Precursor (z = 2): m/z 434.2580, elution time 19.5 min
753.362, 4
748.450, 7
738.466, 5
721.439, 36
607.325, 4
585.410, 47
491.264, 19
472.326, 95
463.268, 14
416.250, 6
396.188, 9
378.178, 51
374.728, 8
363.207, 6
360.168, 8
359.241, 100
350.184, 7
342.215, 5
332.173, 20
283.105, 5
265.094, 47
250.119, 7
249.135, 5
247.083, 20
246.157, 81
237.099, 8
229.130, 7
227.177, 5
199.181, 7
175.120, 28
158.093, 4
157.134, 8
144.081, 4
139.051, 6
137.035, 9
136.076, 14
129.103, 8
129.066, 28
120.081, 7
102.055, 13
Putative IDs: {"EH[+15.9949]ILLAR": "90%"}
Modified residues: oxidation on H2
Calculated mass: 866.4974 Da
Precursor error: +4.7 ppm
Intensity explained: 73%
Protein match: Elongation factor Tu (tuf, Q727D5)
Protein positions: 118-124
Protein's organism: Nitratidesulfovibrio vulgaris
Peak identities: 175.120 (y1); 246.157 (y2); 359.241 (y3); 472.326 (y4); 585.410 (y5); 738.466 (y6); 283.105 (b2); 396.188 (b3); 158.093 (y1-NH3); 229.130 (y2-NH3); 342.215 (y3-NH3); 721.439 (y6-NH3); 265.094 (b2-H2O); 378.178 (b3-H2O); 491.264 (b4-H2O); 102.055 (a1); 199.181 (int IL-CO); 227.177 (int IL)

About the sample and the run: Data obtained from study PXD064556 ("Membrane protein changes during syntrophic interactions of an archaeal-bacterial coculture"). Species in the dataset: Nitratidesulfovibrio vulgaris str. Hildenborough and Methanococcus maripaludis S2. Peptides were produced with trypsin as the protease. MS/MS on Orbitrap Exploris 480, fragmentation by HCD.